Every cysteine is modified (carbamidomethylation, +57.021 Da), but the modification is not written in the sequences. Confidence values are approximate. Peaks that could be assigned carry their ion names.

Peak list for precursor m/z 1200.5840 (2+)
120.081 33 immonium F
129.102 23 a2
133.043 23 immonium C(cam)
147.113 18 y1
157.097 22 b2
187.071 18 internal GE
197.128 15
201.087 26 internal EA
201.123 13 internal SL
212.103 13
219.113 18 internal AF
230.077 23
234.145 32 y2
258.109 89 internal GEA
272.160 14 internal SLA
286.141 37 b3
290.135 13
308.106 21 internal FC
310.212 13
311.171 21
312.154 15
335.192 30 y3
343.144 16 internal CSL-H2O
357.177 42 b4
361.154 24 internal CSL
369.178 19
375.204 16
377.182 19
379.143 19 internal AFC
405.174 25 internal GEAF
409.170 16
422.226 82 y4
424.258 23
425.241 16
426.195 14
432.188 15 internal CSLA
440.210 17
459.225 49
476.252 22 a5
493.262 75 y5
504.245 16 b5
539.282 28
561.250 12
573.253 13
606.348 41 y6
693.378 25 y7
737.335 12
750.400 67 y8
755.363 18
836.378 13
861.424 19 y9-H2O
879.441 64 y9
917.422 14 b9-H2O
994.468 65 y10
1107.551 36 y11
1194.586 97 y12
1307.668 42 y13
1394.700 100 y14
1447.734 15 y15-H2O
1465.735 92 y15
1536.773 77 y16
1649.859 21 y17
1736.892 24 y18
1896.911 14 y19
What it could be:
1) VGEAFCSLAASLSLDEGSLASTSK: firm, 99%
Mods: only the fixed ones; Chemical formula: C101H166N26O39S; Theoretical neutral mass: 2399.1526 Da; Share of listed intensity explained: 80%; Cleavages seen: 22 of 23

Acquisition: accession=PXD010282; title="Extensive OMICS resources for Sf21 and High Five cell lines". Species in the dataset: Spodoptera frugiperda and Trichoplusia ni. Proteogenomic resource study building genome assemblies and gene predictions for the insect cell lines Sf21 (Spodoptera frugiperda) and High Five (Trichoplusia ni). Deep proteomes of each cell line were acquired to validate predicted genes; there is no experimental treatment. Recorded for this sample: strain: Sf21; material: cells; extract: tryptic peptides, high pH reversed-phase prefractionated; method: MaxQuant Andromeda peak list, HCD FTMS. Cleavage enzyme: trypsin. Fragments with a clear isotope pattern were recalculated as singly charged ions.